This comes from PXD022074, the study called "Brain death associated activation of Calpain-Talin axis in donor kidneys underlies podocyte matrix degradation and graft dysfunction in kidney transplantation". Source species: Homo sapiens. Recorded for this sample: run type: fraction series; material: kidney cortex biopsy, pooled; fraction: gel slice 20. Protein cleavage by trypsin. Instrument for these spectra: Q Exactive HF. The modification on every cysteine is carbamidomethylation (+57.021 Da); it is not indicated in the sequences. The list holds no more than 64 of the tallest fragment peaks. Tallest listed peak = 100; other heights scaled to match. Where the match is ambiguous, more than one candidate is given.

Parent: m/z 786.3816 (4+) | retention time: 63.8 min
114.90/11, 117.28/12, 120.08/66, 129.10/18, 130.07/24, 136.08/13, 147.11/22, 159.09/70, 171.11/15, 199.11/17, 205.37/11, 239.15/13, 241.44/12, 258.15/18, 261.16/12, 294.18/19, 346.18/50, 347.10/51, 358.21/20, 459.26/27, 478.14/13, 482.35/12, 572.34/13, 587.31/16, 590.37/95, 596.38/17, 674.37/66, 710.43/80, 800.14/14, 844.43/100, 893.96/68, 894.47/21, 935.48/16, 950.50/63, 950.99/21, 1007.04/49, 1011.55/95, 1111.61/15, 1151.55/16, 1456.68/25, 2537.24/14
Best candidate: VRLLNNWDVCADMVGTFTDTEDPAKFK
Certainty: 90%
Molecular formula: C138H212N36O44S2
Theoretical neutral mass: 3141.4900 Da
Backbone bonds with an ion: 10 of 26
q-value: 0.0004
Protein match: Retinol-binding protein 4 (RBP4, P02753)
Organism: Homo sapiens
Precursor neutral mass: 3141.497 Da
Annotation:
120.08 b2-NH3^2
129.10 y1-H2O
147.11 y1
159.09 imm W
239.15 b2-NH3
294.18 y2
347.10 internal-CAD
478.14 internal-CADM
482.35 b4
590.37 y5
596.38 b5
710.43 b6
935.48 y8
1011.55 b8
1151.55 y10
1456.68 b12
Looks chimeric with: TPFLLVGTQIDLRDDPSTIEK (3+, m/z 786.76): b2 199.11, b3 346.18, b4 459.26, b5 572.34, y6 674.37